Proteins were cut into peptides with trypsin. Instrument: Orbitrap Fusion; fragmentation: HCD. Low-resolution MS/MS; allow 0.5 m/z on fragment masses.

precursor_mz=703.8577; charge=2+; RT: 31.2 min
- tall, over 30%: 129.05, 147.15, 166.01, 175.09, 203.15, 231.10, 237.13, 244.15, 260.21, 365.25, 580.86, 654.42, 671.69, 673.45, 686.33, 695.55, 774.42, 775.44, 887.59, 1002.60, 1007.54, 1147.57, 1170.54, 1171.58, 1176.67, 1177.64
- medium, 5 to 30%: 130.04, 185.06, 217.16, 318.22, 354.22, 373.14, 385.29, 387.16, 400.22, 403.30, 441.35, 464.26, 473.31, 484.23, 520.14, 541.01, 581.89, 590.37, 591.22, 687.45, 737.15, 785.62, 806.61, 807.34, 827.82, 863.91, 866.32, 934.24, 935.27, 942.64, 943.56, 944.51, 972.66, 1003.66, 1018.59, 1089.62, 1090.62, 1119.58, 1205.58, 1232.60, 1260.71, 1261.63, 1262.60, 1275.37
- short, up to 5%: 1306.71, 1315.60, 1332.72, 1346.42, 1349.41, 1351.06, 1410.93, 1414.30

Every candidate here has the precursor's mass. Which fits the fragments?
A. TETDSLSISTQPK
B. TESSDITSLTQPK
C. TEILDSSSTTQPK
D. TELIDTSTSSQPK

Best fit: B

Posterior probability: 99%
Assignments:
  203.15 a2
  1176.67 y11
  774.42 y7
  231.10 b2
  129.05 y1-H2O
  147.15 y1
  1177.64 y11 M+1
  673.45 y6
  244.15 y2
  887.59 y8
  1002.60 y9
  1089.62 y10
  318.22 b3
  520.14 b5
  473.31 y4
  1003.66 y9 M+1
  1260.71 b12
  387.16 b4-H2O
  354.22 y3-H2O
  1232.60 a12